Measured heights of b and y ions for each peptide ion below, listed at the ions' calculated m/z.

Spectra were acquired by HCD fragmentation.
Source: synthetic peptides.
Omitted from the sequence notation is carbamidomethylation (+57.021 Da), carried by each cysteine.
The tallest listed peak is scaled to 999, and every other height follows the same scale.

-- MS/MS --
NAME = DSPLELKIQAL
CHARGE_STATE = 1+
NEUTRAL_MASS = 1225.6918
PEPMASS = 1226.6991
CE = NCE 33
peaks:
#1 (132.102 20) (y(1))
#2 (203.066 10) (b(2))
#3 (300.119 100) (b(3))
#4 (331.198 40) (y(3))
#5 (413.203 300) (b(4))
#6 (444.282 20) (y(4))
#7 (542.246 999) (b(5))
#8 (572.377 360) (y(5))
#9 (655.330 649) (b(6))
#10 (685.461 130) (y(6))
#11 (783.425 100) (b(7))
#12 (814.503 30) (y(7))
#13 (896.509 679) (b(8))
#14 (1024.567 230) (b(9))
#15 (1095.604 110) (b(10))
#16 (1111.672 40) (y(10))

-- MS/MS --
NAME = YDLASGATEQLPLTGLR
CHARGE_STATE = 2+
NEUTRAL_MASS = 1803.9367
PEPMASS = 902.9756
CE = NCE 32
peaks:
#1 (175.119 100) (y(1))
#2 (279.098 460) (b(2))
#3 (288.203 20) (y(2))
#4 (345.224 130) (y(3))
#5 (392.182 300) (b(3))
#6 (446.272 110) (y(4))
#7 (463.219 60) (b(4))
#8 (550.251 30) (b(5))
#9 (559.356 30) (y(5))
#10 (607.272 30) (b(6))
#11 (656.409 999) (y(6))
#12 (678.309 30) (b(7))
#13 (769.493 280) (y(7))
#14 (779.357 20) (b(8))
#15 (897.552 290) (y(8))
#16 (908.400 10) (b(9))
#17 (1026.594 310) (y(9))
#18 (1036.458 20) (b(10))
#19 (1127.642 569) (y(10))
#20 (1149.542 10) (b(11))
#21 (1198.679 210) (y(11))
#22 (1255.700 470) (y(12))
#23 (1342.733 659) (y(13))
#24 (1413.770 200) (y(14))
#25 (1526.854 20) (y(15))

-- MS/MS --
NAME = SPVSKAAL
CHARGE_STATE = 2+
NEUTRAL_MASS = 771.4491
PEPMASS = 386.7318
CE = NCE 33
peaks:
#1 (132.102 280) (y(1))
#2 (185.092 509) (b(2))
#3 (203.139 120) (y(2))
#4 (274.176 40) (y(3))
#5 (284.160 130) (b(3))
#6 (343.216 979) (y(7)^2+)
#7 (371.193 40) (b(4))
#8 (402.271 240) (y(4))
#9 (489.303 999) (y(5))
#10 (499.287 40) (b(5))
#11 (570.325 80) (b(6))
#12 (588.372 649) (y(6))
#13 (641.362 30) (b(7))
#14 (685.424 60) (y(7))

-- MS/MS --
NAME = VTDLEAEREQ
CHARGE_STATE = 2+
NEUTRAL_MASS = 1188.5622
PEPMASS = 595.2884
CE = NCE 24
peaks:
#1 (147.076 477) (y(1))
#2 (201.123 999) (b(2))
#3 (276.119 89) (y(2))
#4 (316.150 790) (b(3))
#5 (429.234 283) (b(4))
#6 (432.220 268) (y(3))
#7 (437.717 15) (y(7)^2+)
#8 (545.754 15) (y(9)^2+)
#9 (558.277 253) (b(5))
#10 (561.263 418) (y(4))
#11 (629.314 75) (b(6))
#12 (632.300 924) (y(5))
#13 (758.357 45) (b(7))
#14 (761.342 671) (y(6))
#15 (874.427 194) (y(7))
#16 (914.458 45) (b(8))
#17 (989.453 328) (y(8))
#18 (1043.500 60) (b(9))
#19 (1090.501 30) (y(9))

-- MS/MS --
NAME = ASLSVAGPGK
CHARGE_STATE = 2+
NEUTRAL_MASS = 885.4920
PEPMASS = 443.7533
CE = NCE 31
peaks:
#1 (147.113 250) (y(1))
#2 (159.076 260) (b(2))
#3 (204.134 110) (y(2))
#4 (272.160 30) (b(3))
#5 (301.187 320) (y(3))
#6 (358.208 450) (y(4))
#7 (429.246 559) (y(5))
#8 (528.314 300) (y(6))
#9 (615.346 999) (y(7))
#10 (728.430 340) (y(8))
#11 (815.462 110) (y(9))

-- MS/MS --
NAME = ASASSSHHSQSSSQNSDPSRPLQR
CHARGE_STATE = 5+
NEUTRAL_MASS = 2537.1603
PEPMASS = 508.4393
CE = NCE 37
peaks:
#1 (159.076 90) (b(2))
#2 (175.119 90) (y(1))
#3 (285.172 40) (y(7)^3+)
#4 (378.727 50) (y(6)^2+)
#5 (427.254 999) (y(7)^2+)
#6 (484.767 50) (y(8)^2+)
#7 (490.713 40) (b(10)^2+)
#8 (491.210 20) (b(6))
#9 (513.314 110) (y(4))
#10 (524.221 20) (b(16)^3+)
#11 (528.283 80) (y(9)^2+)
#12 (534.229 30) (b(11)^2+)
#13 (577.745 10) (b(12)^2+)
#14 (585.305 110) (y(10)^2+)
#15 (621.261 20) (b(13)^2+)
#16 (685.290 10) (b(14)^2+)
#17 (765.327 10) (b(8))
#18 (852.359 10) (b(9))

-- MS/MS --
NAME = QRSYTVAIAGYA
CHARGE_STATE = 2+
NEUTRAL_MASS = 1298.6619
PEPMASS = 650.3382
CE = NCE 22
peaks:
#1 (253.118 559) (y(2))
#2 (285.167 20) (b(2))
#3 (310.140 290) (y(3))
#4 (368.193 20) (b(6)^2+)
#5 (381.177 410) (y(4))
#6 (403.711 310) (b(7)^2+)
#7 (460.253 480) (b(8)^2+)
#8 (494.261 110) (y(5))
#9 (495.772 539) (b(9)^2+)
#10 (524.283 999) (b(10)^2+)
#11 (535.262 50) (b(4))
#12 (565.298 90) (y(6))
#13 (605.814 320) (b(11)^2+)
#14 (636.310 40) (b(5))
#15 (735.378 180) (b(6))
#16 (806.416 380) (b(7))
#17 (919.500 689) (b(8))
#18 (990.537 460) (b(9))
#19 (1047.558 949) (b(10))

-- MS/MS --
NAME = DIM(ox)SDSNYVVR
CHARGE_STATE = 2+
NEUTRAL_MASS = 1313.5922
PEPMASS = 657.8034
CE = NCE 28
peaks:
#1 (175.119 170) (y(1))
#2 (229.118 270) (b(2))
#3 (274.187 190) (y(2))
#4 (373.256 160) (y(3))
#5 (376.154 270) (b(3))
#6 (463.186 20) (b(4))
#7 (536.319 120) (y(4))
#8 (543.748 360) (y(9)^2+)
#9 (578.213 30) (b(5))
#10 (600.290 40) (y(10)^2+)
#11 (650.362 110) (y(5))
#12 (737.394 390) (y(6))
#13 (852.421 340) (y(7))
#14 (939.453 999) (y(8))
#15 (942.351 20) (b(8))
#16 (1086.488 370) (y(9))

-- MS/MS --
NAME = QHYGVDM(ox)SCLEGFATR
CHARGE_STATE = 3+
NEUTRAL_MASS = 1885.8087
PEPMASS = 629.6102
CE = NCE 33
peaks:
#1 (175.119 180) (y(1))
#2 (266.125 70) (b(2))
#3 (276.167 100) (y(2))
#4 (347.204 160) (y(3))
#5 (350.656 40) (b(6)^2+)
#6 (424.174 160) (b(7)^2+)
#7 (429.188 50) (b(3))
#8 (467.690 70) (b(8)^2+)
#9 (477.229 30) (y(8)^2+)
#10 (486.210 20) (b(4))
#11 (494.272 150) (y(4))
#12 (547.705 30) (b(9)^2+)
#13 (551.294 999) (y(5))
#14 (585.278 80) (b(5))
#15 (680.336 989) (y(6))
#16 (700.305 140) (b(6))
#17 (701.310 30) (y(12)^2+)
#18 (793.420 569) (y(7))
#19 (847.340 80) (b(7))
#20 (934.372 70) (b(8))
#21 (953.451 150) (y(8))
#22 (1040.483 130) (y(9))
#23 (1094.403 50) (b(9))

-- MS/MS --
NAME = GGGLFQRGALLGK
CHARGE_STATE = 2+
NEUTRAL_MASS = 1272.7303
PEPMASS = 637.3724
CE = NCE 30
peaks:
#1 (147.113 340) (y(1))
#2 (172.072 20) (b(3))
#3 (204.134 999) (y(2))
#4 (285.156 70) (b(4))
#5 (317.218 430) (y(3))
#6 (422.725 80) (b(9)^2+)
#7 (430.302 120) (y(4))
#8 (432.224 60) (b(5))
#9 (479.267 60) (b(10)^2+)
#10 (495.298 60) (y(9)^2+)
#11 (551.840 30) (y(10)^2+)
#12 (558.361 50) (y(6))
#13 (580.351 70) (y(11)^2+)
#14 (608.862 50) (y(12)^2+)
#15 (714.462 70) (y(7))
#16 (716.384 70) (b(7))
#17 (773.405 20) (b(8))
#18 (842.521 110) (y(8))
#19 (844.442 330) (b(9))
#20 (957.526 829) (b(10))
#21 (989.589 170) (y(9))
#22 (1070.611 869) (b(11))
#23 (1127.632 340) (b(12))

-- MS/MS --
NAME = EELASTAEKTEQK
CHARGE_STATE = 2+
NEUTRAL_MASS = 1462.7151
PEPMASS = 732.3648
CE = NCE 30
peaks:
#1 (147.113 160) (y(1))
#2 (259.092 989) (b(2))
#3 (275.171 200) (y(2))
#4 (372.177 500) (b(3))
#5 (404.214 60) (y(3))
#6 (443.214 160) (b(4))
#7 (467.746 40) (y(8)^2+)
#8 (505.262 230) (y(4))
#9 (511.262 210) (y(9)^2+)
#10 (530.246 40) (b(5))
#11 (546.780 310) (y(10)^2+)
#12 (595.283 50) (b(11)^2+)
#13 (603.322 629) (y(11)^2+)
#14 (631.293 10) (b(6))
#15 (633.357 230) (y(5))
#16 (667.844 110) (y(12)^2+)
#17 (702.330 10) (b(7))
#18 (762.399 240) (y(6))
#19 (831.373 20) (b(8))
#20 (833.436 390) (y(7))
#21 (934.484 470) (y(8))
#22 (959.468 10) (b(9))
#23 (1021.516 999) (y(9))
#24 (1060.516 60) (b(10))
#25 (1092.553 619) (y(10))
#26 (1189.558 120) (b(11))
#27 (1205.637 210) (y(11))
#28 (1317.617 70) (b(12))